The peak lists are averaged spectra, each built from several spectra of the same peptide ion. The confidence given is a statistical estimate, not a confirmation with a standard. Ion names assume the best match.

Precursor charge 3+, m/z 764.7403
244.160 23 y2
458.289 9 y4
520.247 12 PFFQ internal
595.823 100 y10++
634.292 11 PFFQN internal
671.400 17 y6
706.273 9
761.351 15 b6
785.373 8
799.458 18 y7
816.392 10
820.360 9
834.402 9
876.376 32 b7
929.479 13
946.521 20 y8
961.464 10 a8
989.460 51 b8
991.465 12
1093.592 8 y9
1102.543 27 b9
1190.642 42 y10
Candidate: GIFWQEDIIPFFQNVTIPK
Chance of being right: 99%
PTMs: none; Molecular formula: C112H162N24O28; Theoretical neutral mass: 2291.1990 Da; Share of listed intensity explained: 85%

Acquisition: The sample derives from Zea mays. The data were collected using CID fragmentation.